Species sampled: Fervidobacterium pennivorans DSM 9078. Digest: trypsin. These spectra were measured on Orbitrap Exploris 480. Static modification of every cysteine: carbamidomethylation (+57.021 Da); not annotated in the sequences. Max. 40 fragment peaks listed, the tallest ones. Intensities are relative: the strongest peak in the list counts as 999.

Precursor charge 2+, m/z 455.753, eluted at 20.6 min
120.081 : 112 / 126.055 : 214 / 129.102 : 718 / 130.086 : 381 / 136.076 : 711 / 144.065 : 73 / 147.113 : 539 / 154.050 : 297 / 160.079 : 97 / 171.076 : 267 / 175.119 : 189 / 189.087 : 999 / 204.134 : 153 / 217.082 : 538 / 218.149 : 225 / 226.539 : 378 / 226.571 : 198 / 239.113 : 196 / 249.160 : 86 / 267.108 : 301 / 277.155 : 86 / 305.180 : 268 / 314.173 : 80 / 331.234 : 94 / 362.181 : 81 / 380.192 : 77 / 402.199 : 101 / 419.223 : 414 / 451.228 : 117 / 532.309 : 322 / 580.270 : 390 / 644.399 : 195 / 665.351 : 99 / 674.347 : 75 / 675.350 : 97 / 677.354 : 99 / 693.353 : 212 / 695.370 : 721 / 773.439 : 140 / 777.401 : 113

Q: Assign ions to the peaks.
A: y1 = 147.113; y2 = 218.149; y3 = 331.234; y6 = 644.399; y7 = 773.439; b2 = 267.108; b3 = 380.192; b4 = 451.228; b5 = 580.270; b6 = 693.353; y1-18 = 129.102; y1-17 = 130.086; b3-18 = 362.181; b6-18 = 675.350; a2 = 239.113; int(ELA) = 314.173

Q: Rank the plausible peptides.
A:
1. HELAEIAK (99%)
Likely interfering peptide: SEYLNTGK (2+, m/z 456.23): y2 = 204.134; b2 = 217.082; y3 = 305.180; y4 = 419.223; y5 = 532.309; y6 = 695.370